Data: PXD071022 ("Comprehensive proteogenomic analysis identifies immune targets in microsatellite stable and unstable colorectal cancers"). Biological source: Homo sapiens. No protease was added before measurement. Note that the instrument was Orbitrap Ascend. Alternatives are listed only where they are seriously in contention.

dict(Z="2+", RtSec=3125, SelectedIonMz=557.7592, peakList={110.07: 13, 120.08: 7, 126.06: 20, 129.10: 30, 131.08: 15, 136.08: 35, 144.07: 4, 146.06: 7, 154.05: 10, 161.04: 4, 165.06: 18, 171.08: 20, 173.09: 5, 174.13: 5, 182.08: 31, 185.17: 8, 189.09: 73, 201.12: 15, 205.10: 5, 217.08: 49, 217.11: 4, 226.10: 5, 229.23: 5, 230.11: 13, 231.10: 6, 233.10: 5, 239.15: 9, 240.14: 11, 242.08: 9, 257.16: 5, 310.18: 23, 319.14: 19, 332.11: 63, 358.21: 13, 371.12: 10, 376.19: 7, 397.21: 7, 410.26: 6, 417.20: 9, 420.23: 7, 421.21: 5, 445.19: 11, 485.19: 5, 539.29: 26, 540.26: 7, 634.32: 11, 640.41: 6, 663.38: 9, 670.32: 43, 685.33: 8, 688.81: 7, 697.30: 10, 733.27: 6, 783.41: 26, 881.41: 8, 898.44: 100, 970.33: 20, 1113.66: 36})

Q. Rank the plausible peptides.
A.
#1 SEDLMTQKY	secure

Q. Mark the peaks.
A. 136.08 [imm(Y)], 182.08 [y1], 189.09 [a2], 217.08 [b2], 230.11 [internal TQ], 233.10 [internal MT], 257.16 [internal QK], 310.18 [y2], 332.11 [b3], 358.21 [internal TQK], 417.20 [a4], 420.23 [y3-H2O], 421.21 [y3-NH3], 445.19 [b4], 539.29 [y4], 670.32 [y5], 783.41 [y6], 881.41 [y7-NH3], 898.44 [y7]